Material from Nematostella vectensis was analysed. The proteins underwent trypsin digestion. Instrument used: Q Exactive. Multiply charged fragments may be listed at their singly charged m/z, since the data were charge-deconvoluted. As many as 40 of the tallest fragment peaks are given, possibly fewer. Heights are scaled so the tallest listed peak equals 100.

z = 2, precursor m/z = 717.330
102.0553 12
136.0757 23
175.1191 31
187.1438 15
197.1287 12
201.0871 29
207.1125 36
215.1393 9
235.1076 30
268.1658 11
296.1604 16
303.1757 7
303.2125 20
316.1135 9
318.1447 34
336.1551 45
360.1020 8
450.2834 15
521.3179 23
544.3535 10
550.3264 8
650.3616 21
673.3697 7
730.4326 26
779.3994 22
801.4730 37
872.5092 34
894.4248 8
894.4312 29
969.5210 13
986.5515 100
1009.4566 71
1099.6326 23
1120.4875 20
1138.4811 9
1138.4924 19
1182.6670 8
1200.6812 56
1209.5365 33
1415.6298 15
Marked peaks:
175.1191	y1+ +R
303.2125	y2+ +K
450.2834	y3+ +F
521.3179	y4+ +A
650.3616	y5+ +E
779.3994	y6+ +E
894.4312	y7+ +D
1009.4566	y8+ +D
1138.4924	y9+ +E
1209.5365	y10+ +A
296.1604	b3+ +(pyro)-QLA
1120.4875	y9-H2O+
207.1125	b2-H2O+
197.1287	a2+
268.1658	a3+
316.1135	int AED
360.1020	int EDD
102.0553	Imm-E
Putative peptide: (pyro)-QLAEDDEEAFKR (almost certain, 99%)
Modifications: cyclisation to pyroglutamate on the N-terminus | Bonds covered: 10 of 11 | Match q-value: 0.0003 | Organism: Nematostella vectensis | Observed mass: 1432.645 Da | Order not fixed by the main ion series: Q1-L2